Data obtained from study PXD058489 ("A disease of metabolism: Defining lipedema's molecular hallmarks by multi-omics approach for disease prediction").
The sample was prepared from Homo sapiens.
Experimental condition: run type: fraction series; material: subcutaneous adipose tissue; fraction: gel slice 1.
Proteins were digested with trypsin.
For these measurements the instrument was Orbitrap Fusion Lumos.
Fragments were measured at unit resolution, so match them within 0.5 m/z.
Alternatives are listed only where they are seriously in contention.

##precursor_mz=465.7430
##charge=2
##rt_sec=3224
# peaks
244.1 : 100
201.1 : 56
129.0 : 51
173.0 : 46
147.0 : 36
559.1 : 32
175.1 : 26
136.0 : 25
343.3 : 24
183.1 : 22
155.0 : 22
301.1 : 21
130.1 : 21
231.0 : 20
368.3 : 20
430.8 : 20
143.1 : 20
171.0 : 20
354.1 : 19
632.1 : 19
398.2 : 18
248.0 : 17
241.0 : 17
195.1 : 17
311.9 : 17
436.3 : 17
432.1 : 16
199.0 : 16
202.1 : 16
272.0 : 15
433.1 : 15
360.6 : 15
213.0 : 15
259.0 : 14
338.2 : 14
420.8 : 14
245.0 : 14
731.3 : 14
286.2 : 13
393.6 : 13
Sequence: EELSEVPK
Confidence in the match: high
Other candidates: n/a
Mods: none
Formula: C40H67N9O16
Calculated monoisotopic mass: 929.4706 Da
Backbone bonds with an ion: 5 of 7
Protein: Cordon-bleu protein-like 1 (COBLL1, Q53SF7)
Residues: 424-431
Organism: Homo sapiens
Explained peaks:
147.0 y1
244.1 y2
343.3 y3
559.1 y5
259.0 b2
129.0 y1-H2O
241.0 b2-H2O
354.1 b3-H2O
231.0 a2